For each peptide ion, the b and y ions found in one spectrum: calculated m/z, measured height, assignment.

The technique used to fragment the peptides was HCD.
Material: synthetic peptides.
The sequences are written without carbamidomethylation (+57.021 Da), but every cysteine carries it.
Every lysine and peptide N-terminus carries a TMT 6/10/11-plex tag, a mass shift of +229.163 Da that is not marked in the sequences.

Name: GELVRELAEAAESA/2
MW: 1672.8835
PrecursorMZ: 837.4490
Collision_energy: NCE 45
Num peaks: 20
177.087 43 y2
287.192 19 b1
416.234 65 b2
513.811 14 b7²⁺
529.318 100 b3
549.329 23 b8²⁺
613.851 88 b9²⁺
628.387 74 b4
649.369 31 b10²⁺
684.888 8 b11²⁺
749.409 6 b12²⁺
784.488 7 b5
913.530 10 b6
1026.615 4 b7
1046.511 4 y10
1097.652 5 b8
1145.580 4 y11
1226.694 15 b9
1258.664 4 y12
1297.731 7 b10

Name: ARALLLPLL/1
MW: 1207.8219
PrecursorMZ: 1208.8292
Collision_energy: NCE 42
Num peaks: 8
245.186 6 y2
301.207 72 b1
342.239 22 y3
457.308 100 b2
528.346 33 b3
641.430 50 b4
754.514 56 b5
867.598 22 b6

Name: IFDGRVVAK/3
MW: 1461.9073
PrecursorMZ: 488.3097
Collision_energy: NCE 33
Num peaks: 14
343.254 4 b1
376.276 11 y1
409.740 9 b5²⁺
429.790 100 y6²⁺
447.313 12 y2
487.303 2 y7²⁺
490.323 3 b2
508.808 1 b7²⁺
544.327 1 b8²⁺
546.381 9 y3
560.837 4 y8²⁺
605.350 43 b3
645.450 5 y4
662.371 2 b4

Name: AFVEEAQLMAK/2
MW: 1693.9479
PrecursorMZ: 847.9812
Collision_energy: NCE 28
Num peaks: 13
301.207 100 b1
376.276 100 y1
447.313 100 y2
448.276 100 b2
547.344 100 b3
578.353 50 y3
676.387 50 b4
691.437 50 y4
805.429 50 b5
876.466 50 b6
890.533 50 y6
1004.525 50 b7
1148.618 50 y8

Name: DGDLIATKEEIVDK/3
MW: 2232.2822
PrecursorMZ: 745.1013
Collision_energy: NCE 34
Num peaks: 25
345.197 10 b1
376.276 41 y1
402.219 1 b2
491.303 8 y2
517.246 29 b3
590.371 9 y3
630.330 9 b4
636.882 6 b8²⁺
659.903 7 y7²⁺
701.403 7 b9²⁺
703.455 9 y4
710.427 8 y8²⁺
743.414 9 b5
745.945 100 y9²⁺
765.924 12 b10²⁺
802.487 1 y10²⁺
814.451 6 b6
822.466 5 b11²⁺
832.498 5 y5
859.029 8 y11²⁺
872.001 3 b12²⁺
916.543 2 y12²⁺
929.514 8 b13²⁺
945.053 3 y13²⁺
961.540 4 y6

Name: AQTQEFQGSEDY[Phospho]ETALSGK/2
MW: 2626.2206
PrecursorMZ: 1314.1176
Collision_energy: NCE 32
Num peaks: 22
301.207 33 b1
376.276 51 y1
429.266 51 b2
433.297 69 y2
520.329 100 y3
530.314 33 b3
633.413 54 y4
658.372 39 b4
704.450 33 y5
787.415 58 b5
805.498 33 y6
934.483 44 b6
1062.542 45 b7
1119.563 18 b8
1177.570 40 y8
1206.595 10 b9
1292.597 23 y9
1335.638 12 b10
1450.665 37 b11
1508.672 8 y11
1565.693 23 y12
1840.820 11 y14

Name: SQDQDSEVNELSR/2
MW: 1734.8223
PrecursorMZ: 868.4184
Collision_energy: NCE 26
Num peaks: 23
175.119 16 y1
262.151 6 y2
317.202 13 b1
375.235 22 y3
445.261 12 b2
560.288 100 b3
618.321 7 y5
688.346 8 b4
717.389 23 y6
803.373 88 b5
846.432 8 y7
890.405 5 b6
933.464 99 y8
1019.448 27 b7
1048.491 8 y9
1118.516 17 b8
1176.549 81 y10
1232.559 8 b9
1291.576 11 y11
1361.602 26 b10
1419.635 9 y12
1474.686 7 b11
1561.718 12 b12

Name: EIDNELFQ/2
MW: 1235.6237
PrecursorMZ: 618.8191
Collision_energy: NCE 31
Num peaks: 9
147.076 37 y1
294.145 26 y2
359.213 4 b1
472.297 5 b2
587.324 16 b3
701.367 17 b4
830.409 100 b5
943.493 77 b6
1090.562 18 b7

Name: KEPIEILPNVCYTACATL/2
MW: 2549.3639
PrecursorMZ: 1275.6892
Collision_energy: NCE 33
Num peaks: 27
233.150 4 y2
304.187 2 y3
464.217 6 y4
535.254 1 y5
587.428 18 b1
636.302 1 y6
716.471 38 b2
746.961 36 b9²⁺
796.495 34 b10²⁺
799.365 2 y7
813.523 2 b3
876.510 27 b11²⁺
926.608 15 b4
958.042 12 b12²⁺
959.396 1 y8
1008.566 15 b13²⁺
1044.084 7 b14²⁺
1055.650 36 b5
1124.099 6 b15²⁺
1159.618 3 b16²⁺
1168.734 53 b6
1210.142 2 b17²⁺
1269.560 6 y11
1281.818 100 b7
1492.914 6 b9
1591.982 6 b10
1752.013 1 b11